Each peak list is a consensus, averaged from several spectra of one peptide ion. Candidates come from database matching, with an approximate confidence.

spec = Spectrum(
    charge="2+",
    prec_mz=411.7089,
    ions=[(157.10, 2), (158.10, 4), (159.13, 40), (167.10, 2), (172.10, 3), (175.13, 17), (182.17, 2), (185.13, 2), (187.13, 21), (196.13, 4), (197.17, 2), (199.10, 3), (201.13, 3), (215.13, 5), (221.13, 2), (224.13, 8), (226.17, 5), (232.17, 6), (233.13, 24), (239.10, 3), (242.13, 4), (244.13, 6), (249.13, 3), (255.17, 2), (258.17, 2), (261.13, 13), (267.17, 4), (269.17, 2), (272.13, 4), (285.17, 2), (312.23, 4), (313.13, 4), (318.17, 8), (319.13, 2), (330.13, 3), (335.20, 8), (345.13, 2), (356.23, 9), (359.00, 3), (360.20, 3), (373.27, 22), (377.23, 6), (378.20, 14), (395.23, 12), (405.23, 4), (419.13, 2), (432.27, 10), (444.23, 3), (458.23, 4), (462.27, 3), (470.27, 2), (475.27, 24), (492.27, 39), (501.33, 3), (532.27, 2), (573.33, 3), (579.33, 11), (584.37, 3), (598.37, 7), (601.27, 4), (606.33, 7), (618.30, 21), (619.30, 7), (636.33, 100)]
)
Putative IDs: {"SVGSPYGR": "99%"}
Mods: none; Formula: C35H55N11O12; Intensity explained: 60%; Protein's organism: Rattus norvegicus; Order taken from the database: S1-V2
Ions assigned: 157.10 y1-H2O, 158.10 y1-NH3, 159.13 a2, 175.13 y1, 187.13 b2, 215.13 y2-NH3, 226.17 b3-H2O, 232.17 y2, 244.13 b3, 377.23 y3-H2O, 378.20 y3-NH3, 395.23 y3, 475.27 y4-NH3, 492.27 y4, 573.33 b6-H2O, 579.33 y5, 618.30 y6-H2O, 636.33 y6

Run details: Organism: Rattus norvegicus. Fragmentation by CID. The fragment scans are low resolution (about ±0.5 m/z).